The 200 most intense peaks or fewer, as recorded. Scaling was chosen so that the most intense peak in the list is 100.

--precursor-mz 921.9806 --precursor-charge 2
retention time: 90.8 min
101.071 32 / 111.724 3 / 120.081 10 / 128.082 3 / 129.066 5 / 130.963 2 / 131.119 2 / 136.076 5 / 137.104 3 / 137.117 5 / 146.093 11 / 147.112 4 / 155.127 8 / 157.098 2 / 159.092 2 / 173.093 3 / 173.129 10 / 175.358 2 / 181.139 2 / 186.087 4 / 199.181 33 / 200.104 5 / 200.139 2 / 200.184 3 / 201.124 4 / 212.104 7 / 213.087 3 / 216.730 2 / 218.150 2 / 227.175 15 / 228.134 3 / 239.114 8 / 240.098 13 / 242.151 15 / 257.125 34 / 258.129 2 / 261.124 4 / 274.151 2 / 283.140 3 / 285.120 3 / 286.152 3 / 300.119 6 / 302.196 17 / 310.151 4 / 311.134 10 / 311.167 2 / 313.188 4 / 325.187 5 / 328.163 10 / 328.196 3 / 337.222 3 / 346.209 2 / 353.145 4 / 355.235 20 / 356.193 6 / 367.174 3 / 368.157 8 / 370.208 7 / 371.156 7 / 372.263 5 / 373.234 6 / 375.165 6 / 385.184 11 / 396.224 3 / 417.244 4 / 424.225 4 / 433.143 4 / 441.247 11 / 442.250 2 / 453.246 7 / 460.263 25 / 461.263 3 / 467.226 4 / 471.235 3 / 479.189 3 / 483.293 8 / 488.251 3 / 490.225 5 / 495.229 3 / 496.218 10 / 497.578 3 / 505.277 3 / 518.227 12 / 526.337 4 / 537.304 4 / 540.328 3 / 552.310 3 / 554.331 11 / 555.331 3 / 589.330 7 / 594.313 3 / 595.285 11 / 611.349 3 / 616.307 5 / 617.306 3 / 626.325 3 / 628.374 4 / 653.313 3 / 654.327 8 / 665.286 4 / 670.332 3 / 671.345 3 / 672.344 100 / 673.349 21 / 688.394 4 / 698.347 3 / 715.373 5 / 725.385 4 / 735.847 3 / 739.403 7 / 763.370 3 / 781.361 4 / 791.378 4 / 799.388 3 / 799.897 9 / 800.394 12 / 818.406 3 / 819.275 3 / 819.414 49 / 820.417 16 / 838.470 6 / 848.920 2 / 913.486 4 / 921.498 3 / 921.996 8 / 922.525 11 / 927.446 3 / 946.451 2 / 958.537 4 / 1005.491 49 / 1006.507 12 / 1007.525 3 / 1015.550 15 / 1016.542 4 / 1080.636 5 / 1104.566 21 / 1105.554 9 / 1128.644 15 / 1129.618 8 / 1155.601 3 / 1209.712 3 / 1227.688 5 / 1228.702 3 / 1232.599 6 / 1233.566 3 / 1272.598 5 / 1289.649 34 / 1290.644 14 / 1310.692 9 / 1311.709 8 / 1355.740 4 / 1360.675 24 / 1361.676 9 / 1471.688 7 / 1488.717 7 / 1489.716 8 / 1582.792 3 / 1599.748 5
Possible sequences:
- IIQQAGQVWFPDSAFK[Label:13C(6)15N(2)] - probable
Molecular formula: C81[13C]6H127N19[15N]2O23; Explained intensity: 62%; Measured neutral mass: 1841.947 Da; Stretches of unproven order: P11-D12
Assigned peaks:
* 672.344 = y6
* 819.414 = y7
* 1005.491 = y8
* 257.125 = int. QQ
* 1289.649 = y11
* 199.181 = a2
* 101.071 = Q immonium
* 460.263 = y4
* 1360.675 = y12
* 1104.566 = y9
* 673.349 = y6 M+1
* 355.235 = b3
* 302.196 = y2
* 820.417 = y7 M+1
* 227.175 = b2
* 242.151 = int. IQ
* 1290.644 = y11 M+1
* 800.394 = y14-NH3²⁺
* 518.227 = int. PDSAF
* 441.247 = int. IQQA
* 554.331 = b5
* 385.184 = int. QQAG
* 120.081 = F immonium
* 328.163 = int. QQA
* 1361.676 = y12 M+1
* 799.897 = y14-H2O²⁺
* 155.127 = y1
* 1489.716 = y13 M+1
* 483.293 = b4
* 654.327 = y6-H2O
* 370.208 = int. IQQ
* 1488.717 = y13
* 739.403 = b7
* 371.156 = int. PDSA
* 373.234 = y3
* 356.193 = int. AGQV
* 300.119 = int. PDS
* 838.470 = b8
* 200.104 = int. QA
* 129.066 = int. AG
* 137.117 = y1-H2O
* 1272.598 = y11-NH3
* 1599.748 = y14-NH3
* 186.087 = int. GQ
* 526.337 = a5
* 537.304 = b5-NH3
* 228.134 = int. QV
* 555.331 = b5 M+1
* 337.222 = b3-H2O
* 200.184 = a2 M+1
* 461.263 = y4 M+1
* 1007.525 = b9-NH3
* 611.349 = b6
* 471.235 = int. GQVW
* 213.087 = int. PD
* 442.250 = int. IQQA M+1
* 159.092 = W immonium
* 258.129 = int. QQ M+1
* 200.139 = int. QV-CO

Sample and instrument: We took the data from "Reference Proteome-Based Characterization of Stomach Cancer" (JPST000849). Organism: Homo sapiens. Quantitative proteomic characterization of stomach (gastric) cancer cell lines using a SILAC-labelled reference proteome as an internal standard. Several gastric cancer cell lines (SNU-1, SNU-5, SNU-16, MKN-45, MKN-74) were analysed with replicates and peptide fractionation. The sample was digested using trypsin. The instrument was Q Exactive, and the fragmentation method was HCD.